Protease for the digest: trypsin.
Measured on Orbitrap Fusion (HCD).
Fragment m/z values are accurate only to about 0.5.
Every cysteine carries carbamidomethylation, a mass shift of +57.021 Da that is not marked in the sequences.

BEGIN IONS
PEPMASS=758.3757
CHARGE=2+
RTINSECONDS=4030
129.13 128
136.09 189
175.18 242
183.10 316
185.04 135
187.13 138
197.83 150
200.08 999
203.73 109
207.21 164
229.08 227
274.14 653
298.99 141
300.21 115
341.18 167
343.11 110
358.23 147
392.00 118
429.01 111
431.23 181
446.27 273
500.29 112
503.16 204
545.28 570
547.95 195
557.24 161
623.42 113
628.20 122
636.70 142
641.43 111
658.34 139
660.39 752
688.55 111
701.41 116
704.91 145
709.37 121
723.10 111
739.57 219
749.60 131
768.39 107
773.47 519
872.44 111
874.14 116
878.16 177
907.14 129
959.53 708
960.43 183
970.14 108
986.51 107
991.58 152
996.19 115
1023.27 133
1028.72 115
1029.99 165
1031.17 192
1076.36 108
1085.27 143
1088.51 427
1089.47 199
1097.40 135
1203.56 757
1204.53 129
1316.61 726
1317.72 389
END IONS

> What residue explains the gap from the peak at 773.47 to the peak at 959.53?
The residue matching the gap of 186.06 is tryptophan (W), residue mass 186.08.

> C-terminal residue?
The residue is arginine (R).

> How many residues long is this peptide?
13 residues in total.

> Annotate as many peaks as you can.
b2 (200.08) | y10 (1203.56) | y6 (660.39) | y11 (1316.61) | y8 (959.53) | y2 (274.14) | y5 (545.28) | y7 (773.47) | y9 (1088.51) | y11 13C (1317.72) | b2-NH3 (183.10) | y4 (446.27) | y1 (175.18) | y9 13C (1089.47) | y8 13C (960.43) | b5 (557.24) | precursor-H2O(2+) (749.60) | y10 13C (1204.53) | y12(2+) (723.10)

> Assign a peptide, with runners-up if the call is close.
AQIDEWLDVGDVR - 99%